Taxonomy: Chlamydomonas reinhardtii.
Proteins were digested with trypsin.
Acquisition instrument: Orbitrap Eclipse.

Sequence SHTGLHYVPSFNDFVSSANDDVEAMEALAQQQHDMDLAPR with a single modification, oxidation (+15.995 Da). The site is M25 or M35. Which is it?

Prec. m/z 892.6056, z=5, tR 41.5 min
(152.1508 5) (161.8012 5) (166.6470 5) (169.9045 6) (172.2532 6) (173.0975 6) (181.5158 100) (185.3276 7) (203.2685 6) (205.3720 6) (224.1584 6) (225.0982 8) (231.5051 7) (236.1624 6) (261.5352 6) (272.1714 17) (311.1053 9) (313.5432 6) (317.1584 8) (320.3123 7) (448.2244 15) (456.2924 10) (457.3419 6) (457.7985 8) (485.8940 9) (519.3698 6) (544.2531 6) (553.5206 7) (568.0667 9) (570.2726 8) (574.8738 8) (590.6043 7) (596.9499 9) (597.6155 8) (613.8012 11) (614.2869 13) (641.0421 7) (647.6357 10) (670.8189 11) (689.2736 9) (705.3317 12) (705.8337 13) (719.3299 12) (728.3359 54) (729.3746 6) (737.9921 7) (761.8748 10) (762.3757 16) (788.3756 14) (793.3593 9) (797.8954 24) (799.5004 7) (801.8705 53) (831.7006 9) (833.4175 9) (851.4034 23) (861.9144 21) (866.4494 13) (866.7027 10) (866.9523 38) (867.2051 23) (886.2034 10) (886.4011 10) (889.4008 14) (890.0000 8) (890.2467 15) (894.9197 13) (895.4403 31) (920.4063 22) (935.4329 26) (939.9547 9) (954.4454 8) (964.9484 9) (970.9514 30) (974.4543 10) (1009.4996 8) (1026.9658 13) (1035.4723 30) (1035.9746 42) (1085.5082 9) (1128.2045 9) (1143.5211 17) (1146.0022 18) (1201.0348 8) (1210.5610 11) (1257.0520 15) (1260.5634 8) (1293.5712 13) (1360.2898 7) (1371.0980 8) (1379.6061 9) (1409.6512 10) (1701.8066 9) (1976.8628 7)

Result: site M25, SHTGLHYVPSFNDFVSSANDDVEAM[Oxidation]EALAQQQHDMDLAPR. Looking at y12++ at 705.3317, y15++ at 861.9144 and y10 at 1210.5610, the match is with M25, not with M35.

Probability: 0.99
Fragment ions: 225.0982 [b2]; 272.1714 [y2]; 317.1584 [b6++]; 448.2244 [b8++]; 456.2924 [y4]; 485.8940 [b13+++]; 596.9499 [b16+++]; 613.8012 [b11++]; 647.6357 [y17+++]; 670.8189 [b12++]; 705.3317 [y12++]; 705.8337 [y12++ iso1]; 719.3299 [b13-H2O++]; 728.3359 [b13++]; 761.8748 [y13++]; 762.3757 [y13++ iso1]; 793.3593 [b14-NH3++]; 801.8705 [b14++]; 851.4034 [b15++]; 861.9144 [y15++]; 886.4011 [b16-NH3++]; 894.9197 [b16++]; 895.4403 [b8]; 935.4329 [y16++]; 954.4454 [y8]; 964.9484 [b18-H2O++]; 970.9514 [y17++]; 1026.9658 [y18-NH3++]; 1035.4723 [y18++]; 1035.9746 [y18++ iso1]; 1146.0022 [b21++]; 1210.5610 [y10]; 1257.0520 [y22++]; 1371.0980 [y25-NH3++]; 1379.6061 [y25++]; 1409.6512 [y12]; 1701.8066 [b15]